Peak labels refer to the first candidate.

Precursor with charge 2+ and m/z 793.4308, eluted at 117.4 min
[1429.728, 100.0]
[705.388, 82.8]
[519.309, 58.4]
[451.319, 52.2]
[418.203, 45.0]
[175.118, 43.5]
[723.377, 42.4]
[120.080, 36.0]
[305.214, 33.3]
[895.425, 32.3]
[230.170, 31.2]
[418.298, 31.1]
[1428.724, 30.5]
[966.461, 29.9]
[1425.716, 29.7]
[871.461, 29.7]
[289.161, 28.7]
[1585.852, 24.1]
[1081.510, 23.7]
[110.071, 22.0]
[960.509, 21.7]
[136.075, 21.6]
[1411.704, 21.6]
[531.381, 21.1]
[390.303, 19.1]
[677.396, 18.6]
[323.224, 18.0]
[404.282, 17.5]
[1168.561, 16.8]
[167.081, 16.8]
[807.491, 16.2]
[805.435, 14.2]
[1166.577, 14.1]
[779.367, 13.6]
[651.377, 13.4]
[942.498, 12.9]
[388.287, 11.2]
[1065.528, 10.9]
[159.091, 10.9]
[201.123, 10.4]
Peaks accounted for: Imm-F at 120.08, y1 at 175.12, y2 at 289.16, tag ion at 305.21, a1 at 390.30, y3 at 418.20, b1 at 418.30, b2 at 531.38, y6 at 779.37, b4 at 807.49, y9 at 1168.56, p at 1585.85
Peptide call: [+304.2071]-ILFEVFDENR
Match probability: 0.50
Runners-up: [+304.2071]-LLFEVFDENR (confidence 0.50)
The I/L forms fit the peaks equally well.
Measured neutral mass: 1584.847 Da

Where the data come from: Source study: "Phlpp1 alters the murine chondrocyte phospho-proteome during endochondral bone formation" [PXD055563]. The sample comes from Mus musculus. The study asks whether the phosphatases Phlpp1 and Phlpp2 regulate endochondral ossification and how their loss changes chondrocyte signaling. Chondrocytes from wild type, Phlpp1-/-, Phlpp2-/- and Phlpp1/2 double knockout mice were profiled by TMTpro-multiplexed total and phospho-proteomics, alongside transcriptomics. Sample details: material: chondrocytes; extract: total protein (unenriched); fraction: 12. Digestion protease: trypsin. Instrument | Orbitrap Fusion Lumos.